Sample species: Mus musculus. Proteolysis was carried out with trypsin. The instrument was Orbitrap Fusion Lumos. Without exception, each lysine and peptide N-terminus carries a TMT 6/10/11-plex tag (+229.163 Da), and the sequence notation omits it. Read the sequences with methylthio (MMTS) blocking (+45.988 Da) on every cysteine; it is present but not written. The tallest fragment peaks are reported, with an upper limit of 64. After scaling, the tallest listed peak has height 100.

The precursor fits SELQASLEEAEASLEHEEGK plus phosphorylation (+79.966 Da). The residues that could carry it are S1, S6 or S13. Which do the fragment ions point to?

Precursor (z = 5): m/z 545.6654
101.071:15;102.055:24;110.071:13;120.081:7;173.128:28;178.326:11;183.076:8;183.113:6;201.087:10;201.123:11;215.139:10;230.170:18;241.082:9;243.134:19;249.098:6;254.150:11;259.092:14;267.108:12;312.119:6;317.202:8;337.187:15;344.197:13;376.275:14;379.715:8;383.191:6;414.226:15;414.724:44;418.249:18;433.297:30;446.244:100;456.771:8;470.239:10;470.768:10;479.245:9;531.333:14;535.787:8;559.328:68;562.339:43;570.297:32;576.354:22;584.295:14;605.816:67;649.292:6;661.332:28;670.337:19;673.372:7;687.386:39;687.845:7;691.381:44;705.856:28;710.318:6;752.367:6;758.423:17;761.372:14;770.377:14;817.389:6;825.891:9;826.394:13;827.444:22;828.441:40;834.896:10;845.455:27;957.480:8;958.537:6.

A modification at S13 accounts for b6 at 845.455 and b7 at 958.537, whereas one at S6 does not. S13, not S1, is consistent with b2 at 446.244, b3 at 559.328 and b4 at 687.386. The peptide is SELQASLEEAEAS(+79.97)LEHEEGK, with the modification on S13.

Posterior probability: 99%
Assigned peaks: 101.071 -> imm Q, 102.055 -> imm E, 110.071 -> imm H, 173.128 -> int. SL-CO, 183.076 -> int. EA-H2O, 183.113 -> int. SL-H2O, 201.087 -> int. EA, 201.123 -> int. SL, 215.139 -> int. EL-CO, 230.170 -> whole tag, 241.082 -> int. EE-H2O, 243.134 -> int. EL, 249.098 -> int. EH-H2O, 259.092 -> int. EE, 267.108 -> int. EH, 317.202 -> b1, 337.187 -> y4-H2O++, 376.275 -> y1, 414.724 -> y5++, 418.249 -> a2, 433.297 -> y2, 446.244 -> b2, 470.239 -> y6-H2O++, 479.245 -> y6++, 531.333 -> a3, 535.787 -> y7++, 559.328 -> b3, 562.339 -> y3, 570.297 -> y8-H3PO4++, 605.816 -> y9-H3PO4++, 670.337 -> y10-H3PO4++, 673.372 -> y4-H2O, 687.386 -> b4, 691.381 -> y4, 705.856 -> y11-H3PO4++, 710.318 -> y10-H2O++, 758.423 -> b5, 770.377 -> y12-H3PO4++, 827.444 -> b6-H2O, 828.441 -> y5, 834.896 -> y13-H3PO4++, 845.455 -> b6, 957.480 -> y6, 958.537 -> b7